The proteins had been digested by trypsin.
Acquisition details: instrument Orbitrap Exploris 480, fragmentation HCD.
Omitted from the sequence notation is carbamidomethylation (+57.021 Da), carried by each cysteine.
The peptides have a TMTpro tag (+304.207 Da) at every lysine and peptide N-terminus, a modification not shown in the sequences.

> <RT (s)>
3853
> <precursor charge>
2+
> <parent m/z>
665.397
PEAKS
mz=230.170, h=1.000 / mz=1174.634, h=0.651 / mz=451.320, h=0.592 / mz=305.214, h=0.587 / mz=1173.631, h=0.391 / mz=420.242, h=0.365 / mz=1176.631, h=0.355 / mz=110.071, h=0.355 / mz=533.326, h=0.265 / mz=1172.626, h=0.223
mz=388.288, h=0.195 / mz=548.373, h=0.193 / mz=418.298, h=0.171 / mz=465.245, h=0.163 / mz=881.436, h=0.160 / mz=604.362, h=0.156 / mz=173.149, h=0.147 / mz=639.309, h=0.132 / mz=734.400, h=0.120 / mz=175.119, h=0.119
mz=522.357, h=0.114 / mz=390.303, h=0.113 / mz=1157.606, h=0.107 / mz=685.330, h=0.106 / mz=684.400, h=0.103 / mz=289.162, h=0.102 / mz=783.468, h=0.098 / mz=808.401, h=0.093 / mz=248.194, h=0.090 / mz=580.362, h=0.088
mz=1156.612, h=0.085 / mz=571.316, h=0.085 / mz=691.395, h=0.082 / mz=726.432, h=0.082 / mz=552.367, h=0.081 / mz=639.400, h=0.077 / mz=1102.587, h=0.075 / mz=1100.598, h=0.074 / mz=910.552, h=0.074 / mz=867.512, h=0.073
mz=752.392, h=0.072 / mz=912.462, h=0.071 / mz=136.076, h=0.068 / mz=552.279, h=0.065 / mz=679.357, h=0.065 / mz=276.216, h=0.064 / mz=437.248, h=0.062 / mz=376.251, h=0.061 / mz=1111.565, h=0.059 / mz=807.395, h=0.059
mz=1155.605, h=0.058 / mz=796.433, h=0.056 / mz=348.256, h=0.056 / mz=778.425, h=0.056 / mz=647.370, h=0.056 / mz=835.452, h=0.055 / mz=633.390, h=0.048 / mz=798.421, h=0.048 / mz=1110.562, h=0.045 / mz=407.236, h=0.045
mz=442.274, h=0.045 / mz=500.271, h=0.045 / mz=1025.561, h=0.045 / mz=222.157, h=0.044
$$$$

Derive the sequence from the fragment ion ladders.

The neutral mass calculated from the precursor m/z 665.397 and charge 2+ is 1328.779 Da.

y ladder (C-terminus first), start = water + proton (19.018):
y1 451.320: +432.302 = K(+304.21)
y2 552.367: +101.047 = T
y3 639.400: +87.033 = S
y4 726.432: +87.032 = S
y6 910.552: +184.120 = possibly A + L/I (order not shown)
What is left from the last y ion to MH+: 419.23 = D with the terminal +304.21

b series, N-terminal end first, starting from the mass of a proton (1.007):
b1 420.242: +419.235 = D with the terminal +304.21
b2 533.326: +113.084 = L/I
b3 604.362: +71.036 = A
b4 691.395: +87.033 = S
b5 778.425: +87.030 = S
Between the last b ion and the whole peptide (MH+ - H2O): 533.35 = possibly K(+304.21) + T (order not shown)

The peptide that matches is DLASSTK, with a calculated mass of 1328.780 Da. Telling L from I takes more than these masses.

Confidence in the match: 0.99
Fragment ions:
ion	m/z
y1	451.32
y2	552.37
y3	639.40
y4	726.43
y6	910.55
b1	420.24
b2	533.33
b3	604.36
b4	691.40
b5	778.43
intact tag	305.21